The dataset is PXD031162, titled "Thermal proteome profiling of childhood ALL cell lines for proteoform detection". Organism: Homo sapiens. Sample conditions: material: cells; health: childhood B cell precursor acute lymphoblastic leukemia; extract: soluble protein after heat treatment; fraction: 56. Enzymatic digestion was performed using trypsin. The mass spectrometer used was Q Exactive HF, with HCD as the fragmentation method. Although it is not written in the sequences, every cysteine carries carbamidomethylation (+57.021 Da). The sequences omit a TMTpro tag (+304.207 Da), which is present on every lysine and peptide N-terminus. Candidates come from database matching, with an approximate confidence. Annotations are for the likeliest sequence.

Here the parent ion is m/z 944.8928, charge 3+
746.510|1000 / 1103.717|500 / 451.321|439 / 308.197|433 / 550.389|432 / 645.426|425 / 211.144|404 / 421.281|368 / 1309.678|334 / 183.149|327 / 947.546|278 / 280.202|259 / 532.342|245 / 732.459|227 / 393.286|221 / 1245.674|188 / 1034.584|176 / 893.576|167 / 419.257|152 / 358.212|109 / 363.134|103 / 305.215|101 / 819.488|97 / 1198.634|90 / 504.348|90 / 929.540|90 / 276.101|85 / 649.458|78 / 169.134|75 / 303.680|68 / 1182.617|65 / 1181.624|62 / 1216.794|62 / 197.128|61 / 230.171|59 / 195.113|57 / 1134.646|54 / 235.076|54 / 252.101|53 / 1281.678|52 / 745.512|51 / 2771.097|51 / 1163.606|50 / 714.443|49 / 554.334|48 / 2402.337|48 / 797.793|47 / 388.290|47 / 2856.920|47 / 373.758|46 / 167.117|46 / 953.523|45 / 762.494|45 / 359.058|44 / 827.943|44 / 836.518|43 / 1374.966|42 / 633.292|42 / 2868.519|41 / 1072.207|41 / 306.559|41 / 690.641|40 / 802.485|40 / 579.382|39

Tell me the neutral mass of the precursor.
2831.657 Da. Working: subtract the proton mass 1.00728 from the m/z, then multiply by 3.

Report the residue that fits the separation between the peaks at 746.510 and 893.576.
Here the gap is 147.066, a match for phenylalanine (F) with its residue mass of 147.068.

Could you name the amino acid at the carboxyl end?
The residue is lysine (K).

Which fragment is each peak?
y1 +K (451.32), y2 +V (550.39), y3 +V (649.46), y4 +P (746.51), y4 2+ (373.76), y5 +F (893.58), y7 +PL (1103.72), y8 +I (1216.79), y11 2+ +PPI (762.49), b1 +N (419.26), b2 +I (532.34), b3 +L (645.43), b4 +S (732.46), b5 +S (819.49), b6 +Q (947.55), b7 +S (1034.58), b8 +M(+15.99) (1181.62), b9 +Q (1309.68), b4-H2O (714.44), b6-H2O (929.54), b8-H2O (1163.61), b9-CH4SO (1245.67), a2 (504.35), a9 (1281.68), int. PP-CO (167.12), int. PV-CO (169.13), int. PI-CO (183.15), int. PP (195.11), int. PV (197.13), int. PI (211.14), int. SM(+15.99) (235.08), int. M(+15.99)Q (276.10), int. PPI (308.20), int. PLF (358.21), int. QSM(+15.99) (363.13), int. PPII (421.28), int. PLFPV (554.33), tag ion (305.22), b8 isotope (1182.62)

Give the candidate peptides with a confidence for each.
NILSSQSM(+15.99)QPPIIPLFPVVK
Match confidence: 0.99
Also possible: none